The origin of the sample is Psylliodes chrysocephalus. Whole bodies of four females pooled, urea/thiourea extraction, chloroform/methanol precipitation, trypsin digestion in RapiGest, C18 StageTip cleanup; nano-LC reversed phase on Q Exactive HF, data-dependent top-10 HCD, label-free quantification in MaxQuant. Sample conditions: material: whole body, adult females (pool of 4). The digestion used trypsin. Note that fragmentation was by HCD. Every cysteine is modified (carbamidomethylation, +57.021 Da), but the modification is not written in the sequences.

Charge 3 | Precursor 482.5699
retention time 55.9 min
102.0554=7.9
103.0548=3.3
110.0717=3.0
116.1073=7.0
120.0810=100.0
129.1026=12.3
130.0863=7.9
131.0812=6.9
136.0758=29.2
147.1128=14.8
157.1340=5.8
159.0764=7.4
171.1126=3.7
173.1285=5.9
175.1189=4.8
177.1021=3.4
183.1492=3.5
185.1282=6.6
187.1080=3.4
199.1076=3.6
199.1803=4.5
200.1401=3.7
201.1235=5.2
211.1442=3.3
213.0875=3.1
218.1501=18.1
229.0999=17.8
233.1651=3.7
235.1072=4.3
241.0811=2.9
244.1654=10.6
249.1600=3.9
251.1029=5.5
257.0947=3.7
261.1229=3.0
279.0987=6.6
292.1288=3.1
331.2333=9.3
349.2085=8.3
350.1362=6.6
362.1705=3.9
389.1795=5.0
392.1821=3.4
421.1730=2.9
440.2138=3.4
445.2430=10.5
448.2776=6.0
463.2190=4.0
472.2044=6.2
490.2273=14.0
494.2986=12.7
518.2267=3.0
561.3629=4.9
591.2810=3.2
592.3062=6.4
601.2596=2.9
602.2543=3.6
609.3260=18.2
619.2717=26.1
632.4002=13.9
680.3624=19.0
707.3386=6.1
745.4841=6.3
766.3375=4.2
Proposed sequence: TPYQEFADYLAK
Confidence: high, 99%
Modified residues: none; Precursor error: +0.3 ppm; Share of listed intensity explained: 67%; Backbone bonds with an ion: 10 of 11; Protein match: Small ribosomal subunit protein uS5 (PSYICH_LOCUS2080, A0A9P0G709); Protein positions: 254-265; Protein's organism: Psylliodes chrysocephalus
Peaks accounted for: 102.06 Imm-E, 120.08 Imm-F, 129.10 y1-H2O, 130.09 y1-NH3, 136.08 Imm-Y, 147.11 y1, 157.13 LA-CO internal, 171.11 a2, 185.13 LA internal, 199.11 b2, 200.14 y2-H2O, 201.12 y2-NH3, 218.15 y2, 251.10 DY-CO internal, 261.12 PY internal, 279.10 DY internal, 292.13 YQ internal, 331.23 y3, 350.14 ADY internal, 362.17 b3, 389.18 PYQ internal, 392.18 DYL internal, 421.17 YQE internal, 463.22 ADYL internal, 490.23 b4, 494.30 y4, 518.23 PYQE internal, 591.28 a5, 601.26 b5-H2O, 609.33 y5, 619.27 b5, 680.36 y6, 766.34 b6